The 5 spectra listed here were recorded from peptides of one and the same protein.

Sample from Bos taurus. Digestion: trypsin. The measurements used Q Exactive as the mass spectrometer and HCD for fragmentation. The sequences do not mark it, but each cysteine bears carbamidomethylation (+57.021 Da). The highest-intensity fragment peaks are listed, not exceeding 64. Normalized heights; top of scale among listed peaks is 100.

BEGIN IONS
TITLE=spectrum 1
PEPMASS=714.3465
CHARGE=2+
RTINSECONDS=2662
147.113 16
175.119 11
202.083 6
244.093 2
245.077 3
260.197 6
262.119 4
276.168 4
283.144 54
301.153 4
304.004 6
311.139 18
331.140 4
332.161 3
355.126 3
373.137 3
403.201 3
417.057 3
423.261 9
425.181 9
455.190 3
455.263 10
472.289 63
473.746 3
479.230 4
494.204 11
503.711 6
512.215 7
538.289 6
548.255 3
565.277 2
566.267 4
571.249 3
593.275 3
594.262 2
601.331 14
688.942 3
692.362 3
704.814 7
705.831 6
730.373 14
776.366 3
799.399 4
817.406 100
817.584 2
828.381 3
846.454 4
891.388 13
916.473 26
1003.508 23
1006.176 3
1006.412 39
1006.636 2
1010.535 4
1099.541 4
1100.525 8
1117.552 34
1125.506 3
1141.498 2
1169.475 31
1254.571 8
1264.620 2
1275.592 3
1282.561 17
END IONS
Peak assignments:
  175.119 y1+
  202.083 internal NS
  262.119 internal FN
  276.168 y2+
  283.144 a2+
  301.153 internal NSV
  311.139 b2+
  425.181 b3+
  455.263 y4-NH3+
  472.289 y4+
  494.204 b4-H2O+
  512.215 b4+
  593.275 b5-H2O+
  594.262 b5-NH3+
  601.331 y5+
  705.831 prec-NH3++
  730.373 y6+
  799.399 y7-H2O+
  817.406 y7+
  916.473 y8+
  1003.508 y9+
  1099.541 y10-H2O+
  1100.525 y10-NH3+
  1117.552 y10+
  1264.620 y11+
Plausible peptides:
  YFNSVSEEPVTR (confidence 0.99)

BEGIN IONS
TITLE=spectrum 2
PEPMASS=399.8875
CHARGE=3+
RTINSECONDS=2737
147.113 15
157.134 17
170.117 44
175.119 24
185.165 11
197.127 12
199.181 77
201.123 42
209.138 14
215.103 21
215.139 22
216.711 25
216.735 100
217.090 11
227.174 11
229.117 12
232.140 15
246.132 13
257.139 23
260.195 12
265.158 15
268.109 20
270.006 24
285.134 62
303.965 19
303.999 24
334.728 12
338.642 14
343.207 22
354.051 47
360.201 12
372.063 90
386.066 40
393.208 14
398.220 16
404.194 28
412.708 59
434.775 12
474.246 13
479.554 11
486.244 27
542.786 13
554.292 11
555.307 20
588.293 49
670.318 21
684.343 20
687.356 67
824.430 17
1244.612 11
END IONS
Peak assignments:
  175.119 y1+
  199.181 a2+
  227.174 b2+
  232.140 y2+
  360.201 y4+
  398.220 internal LFH
  404.194 y8-NH3++
  412.708 y8++
  474.246 y5+
  486.244 y9++
  542.786 y10++
  588.293 y6+
  670.318 y7-NH3+
  687.356 y7+
Plausible peptides:
  LLFHVNNGAGR (confidence 0.99)

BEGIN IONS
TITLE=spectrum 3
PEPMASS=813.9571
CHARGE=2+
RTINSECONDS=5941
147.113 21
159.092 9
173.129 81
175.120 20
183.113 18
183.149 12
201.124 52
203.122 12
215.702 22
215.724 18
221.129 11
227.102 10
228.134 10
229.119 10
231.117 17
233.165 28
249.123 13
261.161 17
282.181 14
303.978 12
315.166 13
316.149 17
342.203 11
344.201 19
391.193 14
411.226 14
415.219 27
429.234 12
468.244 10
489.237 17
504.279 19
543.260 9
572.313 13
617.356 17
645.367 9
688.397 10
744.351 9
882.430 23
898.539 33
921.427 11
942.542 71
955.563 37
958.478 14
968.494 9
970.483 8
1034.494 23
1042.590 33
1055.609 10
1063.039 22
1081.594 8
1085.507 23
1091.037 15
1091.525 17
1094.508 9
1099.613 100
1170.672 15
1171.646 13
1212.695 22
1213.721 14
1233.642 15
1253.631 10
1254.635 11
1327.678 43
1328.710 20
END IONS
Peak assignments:
  173.129 a2+
  175.120 y1+
  183.113 b2-H2O+
  201.124 b2+
  282.181 b3-H2O+
  315.166 internal LGSG
  316.149 internal TVD
  391.193 y3+
  415.219 b4+
  429.234 internal TVDL
  504.279 y4+
  617.356 y5+
  688.397 y6+
  898.539 y8+
  955.563 y9+
  1042.590 y10+
  1081.594 y11-H2O+
  1099.613 y11+
  1212.695 y12+
Plausible peptides:
  VTVDLGSGPLALITDR (confidence 0.99)

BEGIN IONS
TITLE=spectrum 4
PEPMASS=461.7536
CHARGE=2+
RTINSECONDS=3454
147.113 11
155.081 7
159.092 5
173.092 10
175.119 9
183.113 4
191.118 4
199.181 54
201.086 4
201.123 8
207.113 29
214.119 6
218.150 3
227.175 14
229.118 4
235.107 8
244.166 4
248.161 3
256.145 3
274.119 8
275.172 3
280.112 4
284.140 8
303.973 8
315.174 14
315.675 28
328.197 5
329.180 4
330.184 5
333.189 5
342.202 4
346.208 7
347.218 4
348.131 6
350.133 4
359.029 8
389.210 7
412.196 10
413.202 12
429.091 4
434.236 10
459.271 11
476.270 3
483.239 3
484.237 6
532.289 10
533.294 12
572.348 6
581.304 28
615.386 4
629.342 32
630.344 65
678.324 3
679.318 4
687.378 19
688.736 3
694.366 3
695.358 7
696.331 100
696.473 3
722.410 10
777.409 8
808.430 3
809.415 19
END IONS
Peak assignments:
  175.119 y1+
  199.181 a2+
  227.175 b2+
  315.174 y3-H2O+
  333.189 y3+
  342.202 b3+
  434.236 y4+
  581.304 y5+
  678.324 y6-H2O+
  696.331 y6+
  809.415 y7+
Plausible peptides:
  LLDFTSAR (confidence 0.99)

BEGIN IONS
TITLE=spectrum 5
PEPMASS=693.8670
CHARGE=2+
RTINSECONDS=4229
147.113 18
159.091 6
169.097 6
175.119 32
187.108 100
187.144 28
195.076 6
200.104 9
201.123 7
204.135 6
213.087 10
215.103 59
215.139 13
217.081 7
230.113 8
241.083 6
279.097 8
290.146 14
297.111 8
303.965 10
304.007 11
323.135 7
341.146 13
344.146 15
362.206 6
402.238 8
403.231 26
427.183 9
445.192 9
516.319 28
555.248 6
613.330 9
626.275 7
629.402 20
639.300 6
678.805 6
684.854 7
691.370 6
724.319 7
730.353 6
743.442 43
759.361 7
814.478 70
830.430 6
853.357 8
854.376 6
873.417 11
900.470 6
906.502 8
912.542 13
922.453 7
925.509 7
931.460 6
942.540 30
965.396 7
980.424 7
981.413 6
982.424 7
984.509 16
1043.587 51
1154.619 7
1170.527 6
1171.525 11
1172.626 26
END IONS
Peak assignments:
  175.119 y1+
  187.108 a2+
  200.104 internal QA
  215.103 b2+
  230.113 internal TQ
  290.146 y2+
  344.146 b3+
  403.231 y3+
  427.183 b4-H2O+
  445.192 b4+
  516.319 y4+
  555.248 b5-H2O+
  626.275 b6-H2O+
  629.402 y5+
  684.854 prec-H2O++
  743.442 y6+
  814.478 y7+
  925.509 y8-NH3+
  942.540 y8+
  984.509 b9+
  1043.587 y9+
  1154.619 y10-H2O+
  1172.626 y10+
Plausible peptides:
  DVETQANLLLDR (confidence 0.99)

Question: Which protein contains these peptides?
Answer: Basement membrane-specific heparan sulfate proteoglycan core protein (LAMA1, F1MEG3).